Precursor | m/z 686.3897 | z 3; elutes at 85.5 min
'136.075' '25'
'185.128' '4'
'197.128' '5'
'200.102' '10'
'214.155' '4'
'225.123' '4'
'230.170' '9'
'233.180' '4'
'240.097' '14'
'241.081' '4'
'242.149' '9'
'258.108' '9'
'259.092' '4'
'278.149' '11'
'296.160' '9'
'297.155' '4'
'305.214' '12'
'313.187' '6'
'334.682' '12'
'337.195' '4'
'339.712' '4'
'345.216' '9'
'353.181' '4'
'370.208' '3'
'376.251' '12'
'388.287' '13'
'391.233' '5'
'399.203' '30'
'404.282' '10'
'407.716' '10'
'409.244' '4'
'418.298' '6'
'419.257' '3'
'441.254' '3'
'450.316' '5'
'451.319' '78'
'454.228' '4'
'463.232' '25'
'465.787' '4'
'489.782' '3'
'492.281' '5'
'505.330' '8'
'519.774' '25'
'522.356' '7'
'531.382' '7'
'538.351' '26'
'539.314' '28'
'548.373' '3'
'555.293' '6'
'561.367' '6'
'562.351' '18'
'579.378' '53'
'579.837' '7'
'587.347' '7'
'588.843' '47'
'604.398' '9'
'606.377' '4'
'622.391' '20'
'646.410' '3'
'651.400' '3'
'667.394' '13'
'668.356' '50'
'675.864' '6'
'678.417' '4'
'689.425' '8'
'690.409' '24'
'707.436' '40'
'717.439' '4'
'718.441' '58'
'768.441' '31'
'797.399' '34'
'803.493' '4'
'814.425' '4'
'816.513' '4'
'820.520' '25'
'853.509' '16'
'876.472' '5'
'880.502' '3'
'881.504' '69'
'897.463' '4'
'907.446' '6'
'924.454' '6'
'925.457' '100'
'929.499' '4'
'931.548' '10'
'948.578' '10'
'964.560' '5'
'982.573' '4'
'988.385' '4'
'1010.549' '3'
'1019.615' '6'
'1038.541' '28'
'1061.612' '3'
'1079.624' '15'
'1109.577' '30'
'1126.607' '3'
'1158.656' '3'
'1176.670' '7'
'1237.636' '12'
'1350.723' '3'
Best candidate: [TMTpro]-AYEEQLAQLQQK[TMTpro]
Probability correct: 99%
Modifications: a TMTpro tag on the N-terminus and a TMTpro tag on K12; Formula: C79[13C]14H151N19[15N]4O28; Calculated monoisotopic mass: 2056.1450 Da; Bonds covered: 11 of 11; Source protein: Golgin subfamily A member 4 (GOLGA4, Q13439); Protein positions: 816-827; Taxon: Homo sapiens
Peak labels:
136.075  immonium Y
185.128  int LA
200.102  int AQ
214.155  int QL-CO
240.097  int EQ-H2O
241.081  int EE-H2O
242.149  int QL
258.108  int EQ
259.092  int EE
305.214  intact tag
313.187  int QLA
370.208  int QLQ
376.251  b1
451.319  y1
539.314  b2
561.367  y2-H2O
562.351  y2-NH3
579.378  y2
668.356  b3
689.425  y3-H2O
690.409  y3-NH3
707.436  y3
797.399  b4
803.493  y4-NH3
820.520  y4
897.463  a5
907.446  b5-H2O
925.457  b5
931.548  y5-NH3
948.578  y5
1010.549  a6
1019.615  y6
1038.541  b6
1109.577  b7
1237.636  b8
1350.723  b9

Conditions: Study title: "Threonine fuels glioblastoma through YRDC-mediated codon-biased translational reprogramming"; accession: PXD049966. This one is from Homo sapiens. Recorded for this sample: strain: GSC456; material: glioblastoma stem cells; health: glioblastoma; fraction: 04. Proteins were proteolysed with trypsin. The instrument in this experiment was Orbitrap Fusion Lumos; ions were fragmented by HCD.